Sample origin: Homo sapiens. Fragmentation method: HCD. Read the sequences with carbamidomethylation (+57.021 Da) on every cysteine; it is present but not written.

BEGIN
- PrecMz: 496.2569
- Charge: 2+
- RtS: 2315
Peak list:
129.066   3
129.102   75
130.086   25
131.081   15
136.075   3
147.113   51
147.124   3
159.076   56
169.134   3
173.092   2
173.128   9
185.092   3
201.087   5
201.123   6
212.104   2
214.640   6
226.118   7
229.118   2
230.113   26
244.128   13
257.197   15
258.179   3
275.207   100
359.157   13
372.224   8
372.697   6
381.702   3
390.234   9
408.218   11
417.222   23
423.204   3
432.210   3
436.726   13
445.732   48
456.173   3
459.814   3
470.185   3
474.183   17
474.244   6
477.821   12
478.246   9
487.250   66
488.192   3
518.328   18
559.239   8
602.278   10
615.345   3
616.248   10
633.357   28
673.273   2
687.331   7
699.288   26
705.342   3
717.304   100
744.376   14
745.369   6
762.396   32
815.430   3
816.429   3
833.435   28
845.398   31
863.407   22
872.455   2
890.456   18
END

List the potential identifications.
TGAEDKDKK (99%)

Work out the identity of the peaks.
y1 147.113, y2 275.207, y3 390.234, y4 518.328, y5 633.357, y6 762.396, y6++ 381.702, y7 833.435, y7++ 417.222, y8 890.456, y8++ 445.732, b2 159.076, b3 230.113, b4 359.157, b5 474.183, b6 602.278, b7 717.304, b8 845.398, b8++ 423.204, y1-H2O 129.102, y1-NH3 130.086, y2-H2O 257.197, y2-NH3 258.179, y3-H2O 372.224, y5-H2O 615.345, y6-NH3 745.369, y6-H2O++ 372.697, y7-H2O 815.430, y7-H2O++ 408.218, y8-H2O++ 436.726, b3-H2O 212.104, b5-H2O 456.173, b7-H2O 699.288, a2 131.081, precursor-H2O++ 487.250, internal GA 129.066, internal AE-CO 173.092, internal AE 201.087, internal DK 244.128

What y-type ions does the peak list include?
y1, y2, y3, y4, y5, y6, y7 and y8.

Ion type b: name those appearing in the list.
b2, b3, b4, b5, b6, b7 and b8.

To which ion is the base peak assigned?
The ion observed at m/z 717.304 is b7. It represents the first 7 residues (TGAEDKD), charge 1+.